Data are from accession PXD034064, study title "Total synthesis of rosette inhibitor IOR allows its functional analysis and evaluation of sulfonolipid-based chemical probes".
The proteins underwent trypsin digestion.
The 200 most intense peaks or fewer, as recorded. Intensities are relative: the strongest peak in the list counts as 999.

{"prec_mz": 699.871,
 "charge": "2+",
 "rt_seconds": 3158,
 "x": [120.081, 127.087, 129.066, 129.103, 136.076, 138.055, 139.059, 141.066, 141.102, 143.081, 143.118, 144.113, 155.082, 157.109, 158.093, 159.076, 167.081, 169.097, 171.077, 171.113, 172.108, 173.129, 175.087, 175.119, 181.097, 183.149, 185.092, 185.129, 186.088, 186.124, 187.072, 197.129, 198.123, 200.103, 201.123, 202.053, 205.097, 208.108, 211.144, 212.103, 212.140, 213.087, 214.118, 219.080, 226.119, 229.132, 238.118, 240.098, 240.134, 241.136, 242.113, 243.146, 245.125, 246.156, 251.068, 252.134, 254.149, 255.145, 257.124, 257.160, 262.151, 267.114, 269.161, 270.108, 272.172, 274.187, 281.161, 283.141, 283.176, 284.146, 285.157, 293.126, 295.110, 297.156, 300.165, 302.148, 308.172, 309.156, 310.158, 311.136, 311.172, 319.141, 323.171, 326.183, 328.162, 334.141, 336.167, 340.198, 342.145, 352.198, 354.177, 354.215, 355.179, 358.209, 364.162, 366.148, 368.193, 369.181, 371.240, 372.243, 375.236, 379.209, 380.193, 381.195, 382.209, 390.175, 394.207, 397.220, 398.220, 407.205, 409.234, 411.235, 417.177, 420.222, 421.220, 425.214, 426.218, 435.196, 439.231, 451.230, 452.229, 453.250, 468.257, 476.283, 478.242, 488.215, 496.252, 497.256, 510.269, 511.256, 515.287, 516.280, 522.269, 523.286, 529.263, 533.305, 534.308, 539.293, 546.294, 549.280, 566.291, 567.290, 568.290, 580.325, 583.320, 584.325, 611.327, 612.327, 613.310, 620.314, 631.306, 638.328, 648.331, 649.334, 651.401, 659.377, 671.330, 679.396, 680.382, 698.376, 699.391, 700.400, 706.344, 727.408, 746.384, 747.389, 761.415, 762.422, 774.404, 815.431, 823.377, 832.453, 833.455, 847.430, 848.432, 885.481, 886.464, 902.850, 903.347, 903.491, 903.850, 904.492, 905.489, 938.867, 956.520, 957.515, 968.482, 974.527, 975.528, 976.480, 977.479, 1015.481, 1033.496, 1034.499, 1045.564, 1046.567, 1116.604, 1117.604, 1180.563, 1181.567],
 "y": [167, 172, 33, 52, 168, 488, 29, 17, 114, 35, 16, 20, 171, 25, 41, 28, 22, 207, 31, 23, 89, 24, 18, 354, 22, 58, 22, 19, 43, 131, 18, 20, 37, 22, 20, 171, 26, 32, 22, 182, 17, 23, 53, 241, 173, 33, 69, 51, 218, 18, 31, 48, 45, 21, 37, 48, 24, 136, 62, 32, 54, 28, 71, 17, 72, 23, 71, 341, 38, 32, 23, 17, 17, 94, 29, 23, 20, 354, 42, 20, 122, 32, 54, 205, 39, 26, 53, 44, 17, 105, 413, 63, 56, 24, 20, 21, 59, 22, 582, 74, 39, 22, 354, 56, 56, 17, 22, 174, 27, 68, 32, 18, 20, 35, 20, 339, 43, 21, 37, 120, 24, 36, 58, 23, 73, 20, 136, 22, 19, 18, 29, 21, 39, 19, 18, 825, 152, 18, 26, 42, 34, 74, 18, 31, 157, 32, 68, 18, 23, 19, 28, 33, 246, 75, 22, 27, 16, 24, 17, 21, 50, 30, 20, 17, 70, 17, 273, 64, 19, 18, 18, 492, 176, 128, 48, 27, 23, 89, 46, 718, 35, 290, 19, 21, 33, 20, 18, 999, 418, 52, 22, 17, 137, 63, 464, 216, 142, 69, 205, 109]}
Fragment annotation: 974.527 y10, 533.305 y5, 903.491 y9, 832.453 y8, 1045.564 y11, 975.528 y10 M+1, 354.177 b5, 175.119 y1, 283.141 b4, 425.214 b6, 904.492 y9 M+1, 761.415 y7, 648.331 y6, 240.134 internal PAA, 1046.567 y11 M+1, 169.097 internal PA, 326.183 a5, 212.103 internal GGP, 833.455 y8 M+1, 397.220 a6, 226.119 internal GPA, 127.087 internal GP-28, 155.082 internal GP, 534.308 y5 M+1, 1116.604 y12, 496.252 b7, 255.145 a4, 311.172 internal PAAA, 141.102 internal PA-28, 297.156 internal GPAA, 649.334 y6 M+1, 567.290 b8, 478.242 b7-18, 1117.604 y12 M+1, 407.205 b6-18, 762.422 y7 M+1, 468.257 a7, 382.209 internal PAAAA, 355.179 b5 M+1, 262.151 y2, 214.118 internal AAA, 336.167 b5-18, 245.125 y2-17, 186.088 b3, 426.218 b6 M+1, 549.280 b8-18, 158.093 a3, 375.236 y3, 143.081 internal AA, 638.328 b9, 956.520 y10-18, 129.066 b2, 284.146 b4 M+1, 159.076 internal GT, 631.306 y6-17, 885.481 y9-18, 398.220 a6 M+1, 157.109 y1-18, 358.209 y3-17, 173.129 internal LS-28, 886.464 y9-17, 476.283 y4, 285.157 internal AAAA, 497.256 b7 M+1, 516.280 y5-17, 201.123 internal LS, 957.515 y10-18 M+1, 523.286 y11^2+, 185.129 internal AI, 620.314 b9-18, 905.489 y9 M+2, 539.293 a8, 241.136 internal PAA M+1, 568.290 b8 M+1, 815.431 y8-17, 141.066 internal GT-18
Candidates:
#1 AGGPAAAAAIDGTLSR (confidence 99%)
Mods: none
Molecular formula: C58H99N19O21
Monoisotopic mass: 1397.7263 Da
Backbone bonds with an ion: 14 of 15
Protein match: Uncharacterized protein (PTSG_02659, F2U2Y1)
Measured neutral mass: 1397.727 Da
Likely co-fragmented peptide: AM(+15.99)FGETYPDPVR [z=2] - 219.080 b2, 274.187 y2, 366.148 b3, 371.240 y3, 583.320 y5, 746.384 y6, 847.430 y7, 976.480 y8, 1033.496 y9, 1180.563 y10